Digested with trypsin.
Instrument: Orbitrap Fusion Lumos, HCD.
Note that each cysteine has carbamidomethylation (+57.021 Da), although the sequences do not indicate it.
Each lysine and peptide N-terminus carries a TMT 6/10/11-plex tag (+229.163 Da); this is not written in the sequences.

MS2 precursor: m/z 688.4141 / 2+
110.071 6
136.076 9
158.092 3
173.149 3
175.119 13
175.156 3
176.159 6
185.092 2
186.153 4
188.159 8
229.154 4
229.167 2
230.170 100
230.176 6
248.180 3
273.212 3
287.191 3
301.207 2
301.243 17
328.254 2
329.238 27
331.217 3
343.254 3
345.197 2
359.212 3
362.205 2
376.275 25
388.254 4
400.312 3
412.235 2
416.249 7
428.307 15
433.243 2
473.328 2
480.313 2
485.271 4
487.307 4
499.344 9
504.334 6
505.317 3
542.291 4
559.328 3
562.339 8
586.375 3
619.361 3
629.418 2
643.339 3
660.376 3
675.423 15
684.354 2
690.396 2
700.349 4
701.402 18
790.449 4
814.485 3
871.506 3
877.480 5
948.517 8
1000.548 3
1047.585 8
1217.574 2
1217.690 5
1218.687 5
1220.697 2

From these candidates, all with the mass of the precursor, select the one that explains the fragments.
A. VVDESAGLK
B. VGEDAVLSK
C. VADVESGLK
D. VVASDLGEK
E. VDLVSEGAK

D, namely VVASDLGEK. Totals of matched b and y ions: 6 for A, 4 for B, 4 for C, 16 for D and 5 for E.

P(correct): 99%
Peak annotations: 230.17 -> intact tag, 329.24 -> b1, 376.28 -> y1, 701.40 -> b5, 301.24 -> a1, 675.42 -> y4, 428.31 -> b2, 499.34 -> b3, 562.34 -> y3, 1047.59 -> y8, 948.52 -> y7, 877.48 -> y6, 487.31 -> y2-18, 790.45 -> y5, 400.31 -> a2, 871.51 -> b7, 505.32 -> y2, 1000.55 -> b8, 586.38 -> b4, 814.49 -> b6